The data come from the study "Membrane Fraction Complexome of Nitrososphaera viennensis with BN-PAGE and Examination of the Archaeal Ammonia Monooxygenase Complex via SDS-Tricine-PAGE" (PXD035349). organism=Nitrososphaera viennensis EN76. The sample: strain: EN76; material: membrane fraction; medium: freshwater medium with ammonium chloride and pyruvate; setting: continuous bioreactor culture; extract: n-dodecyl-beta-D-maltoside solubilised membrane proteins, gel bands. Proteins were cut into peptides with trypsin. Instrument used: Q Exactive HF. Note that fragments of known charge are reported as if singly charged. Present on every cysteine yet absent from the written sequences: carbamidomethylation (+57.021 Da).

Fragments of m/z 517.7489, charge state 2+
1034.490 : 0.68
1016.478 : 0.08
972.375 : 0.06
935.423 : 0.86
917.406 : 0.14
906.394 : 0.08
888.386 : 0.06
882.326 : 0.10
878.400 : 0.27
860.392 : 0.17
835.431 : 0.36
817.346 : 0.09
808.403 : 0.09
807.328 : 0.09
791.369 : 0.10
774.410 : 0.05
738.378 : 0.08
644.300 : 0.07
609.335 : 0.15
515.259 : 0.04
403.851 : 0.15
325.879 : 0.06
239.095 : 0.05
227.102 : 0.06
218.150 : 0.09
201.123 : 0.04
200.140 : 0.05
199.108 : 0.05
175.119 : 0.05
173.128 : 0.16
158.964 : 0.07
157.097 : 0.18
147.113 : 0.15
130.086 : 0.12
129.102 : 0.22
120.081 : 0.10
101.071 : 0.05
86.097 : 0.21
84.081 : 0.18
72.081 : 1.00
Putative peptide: VGSFEFQAK and a sodium ion in place of a proton (+21.982 Da), position not fixed by the fragments, probability 90%
From protein: dolichyl-phosphooligosaccharide-protein glycotransferase (NVIE_025270, A0A060HUN4)
Location: 11-19
Taxon: Nitrososphaera viennensis
Precursor neutral mass: 1033.483 Da
Peaks accounted for: 72.081 -> imm(V), 84.081 -> imm(K-17), 101.071 -> imm(Q), 120.081 -> imm(F), 129.102 -> a2, 130.086 -> y1-17, 147.113 -> y1, 157.097 -> b2, 200.140 -> y2-18, 201.123 -> y2-17, 218.150 -> y2, 644.300 -> y5, 791.369 -> y6, 817.346 -> b7, 860.392 -> y7-18, 878.400 -> y7, 888.386 -> b8, 917.406 -> y8-18, 935.423 -> y8, 1034.490 -> prec